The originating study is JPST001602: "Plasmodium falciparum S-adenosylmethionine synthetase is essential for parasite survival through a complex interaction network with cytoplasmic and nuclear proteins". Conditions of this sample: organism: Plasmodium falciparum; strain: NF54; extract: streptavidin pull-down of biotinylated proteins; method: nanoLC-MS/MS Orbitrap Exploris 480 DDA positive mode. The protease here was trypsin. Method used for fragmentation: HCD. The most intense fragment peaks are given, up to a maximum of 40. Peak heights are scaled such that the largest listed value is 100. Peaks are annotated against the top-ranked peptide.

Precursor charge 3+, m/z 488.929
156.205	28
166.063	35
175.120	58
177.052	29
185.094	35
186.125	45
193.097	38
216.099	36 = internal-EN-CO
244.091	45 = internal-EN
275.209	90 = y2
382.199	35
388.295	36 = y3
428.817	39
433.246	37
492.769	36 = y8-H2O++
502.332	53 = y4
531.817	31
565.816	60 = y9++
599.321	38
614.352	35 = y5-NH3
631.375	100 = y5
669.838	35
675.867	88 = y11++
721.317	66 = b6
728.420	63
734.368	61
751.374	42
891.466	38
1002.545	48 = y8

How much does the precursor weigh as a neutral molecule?
The value is 1463.765 Da, the product of (m/z − 1.00728) and 3.

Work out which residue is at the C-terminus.
K, that is, lysine.

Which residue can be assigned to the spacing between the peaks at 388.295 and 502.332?
Gap 114.037: asparagine (N), residue mass 114.043.

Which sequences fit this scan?
  NGYKEEIENLKK (very strong, 99%)

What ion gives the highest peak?
m/z 631.375 is due to y5, that is, the last 5 residues (ENLKK), charge 1+.